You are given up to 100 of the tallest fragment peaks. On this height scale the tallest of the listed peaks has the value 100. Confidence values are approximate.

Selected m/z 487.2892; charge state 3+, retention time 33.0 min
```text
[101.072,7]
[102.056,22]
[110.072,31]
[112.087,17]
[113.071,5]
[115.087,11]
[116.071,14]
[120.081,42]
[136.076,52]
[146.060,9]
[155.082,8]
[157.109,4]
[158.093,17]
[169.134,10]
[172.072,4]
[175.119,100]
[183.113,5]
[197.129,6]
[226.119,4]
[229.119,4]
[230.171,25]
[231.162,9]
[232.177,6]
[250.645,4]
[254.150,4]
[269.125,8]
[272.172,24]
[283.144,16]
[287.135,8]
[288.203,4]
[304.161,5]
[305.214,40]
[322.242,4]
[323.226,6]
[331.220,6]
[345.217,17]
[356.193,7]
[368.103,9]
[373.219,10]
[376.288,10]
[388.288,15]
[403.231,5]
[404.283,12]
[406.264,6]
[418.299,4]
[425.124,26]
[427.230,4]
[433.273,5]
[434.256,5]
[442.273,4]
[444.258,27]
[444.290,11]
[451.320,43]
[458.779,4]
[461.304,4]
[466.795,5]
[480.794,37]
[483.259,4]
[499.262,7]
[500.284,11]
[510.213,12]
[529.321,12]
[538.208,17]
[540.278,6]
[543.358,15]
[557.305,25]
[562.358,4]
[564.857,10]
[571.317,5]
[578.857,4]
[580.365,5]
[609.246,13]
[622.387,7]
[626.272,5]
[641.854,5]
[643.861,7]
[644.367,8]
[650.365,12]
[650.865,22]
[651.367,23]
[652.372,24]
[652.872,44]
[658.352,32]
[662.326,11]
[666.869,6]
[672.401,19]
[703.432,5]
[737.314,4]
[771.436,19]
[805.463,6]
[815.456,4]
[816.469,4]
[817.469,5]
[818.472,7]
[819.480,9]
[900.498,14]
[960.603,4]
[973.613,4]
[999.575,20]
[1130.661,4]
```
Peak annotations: E immonium at 102.056 | R-NH3 immonium at 112.087 | y(1)-H2O at 157.109 | y(1)-NH3 at 158.093 | y(1) at 175.119 | b(1)(2+) at 231.162 | y(4)(2+) at 250.645 | int(GPV) at 254.150 | y(2)-NH3 at 287.135 | y(2) at 304.161 | tag ion at 305.214 | b(3)(2+) at 345.217 | y(3) at 403.231 | b(6)(2+) at 480.794 | y(4)-NH3 at 483.259 | y(4) at 500.284 | b(7)(2+) at 529.321 | y(5)-NH3 at 540.278 | b(2)-NH3 at 543.358 | y(5) at 557.305 | b(8)(2+) at 578.857 | y(6) at 658.352 | b(3)-NH3 at 672.401 | y(7) at 771.436
Likeliest peptide: (tmtpro)-RVEITGPVER
Reliability: 99%
Modified residues: a TMTpro tag on the N-terminus | Elemental formula: C57[13C]7H111N17[15N]2O19 | Mass error: -1.5 ppm | Matched intensity: 34% | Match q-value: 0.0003 | From protein: Malate synthase (MLS, Q9LZC3) | Position in protein: 101-110 | Neutral mass: 1458.846 Da | Order not shown by the fragments: V2-E3

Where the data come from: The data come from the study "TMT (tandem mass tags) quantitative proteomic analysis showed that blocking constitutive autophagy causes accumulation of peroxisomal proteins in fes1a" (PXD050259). The sample material stems from Arabidopsis thaliana. The sample: material: seedlings; medium: MS solid medium. The protease here was trypsin. Precursors were fragmented using HCD; instrument: Q Exactive HF.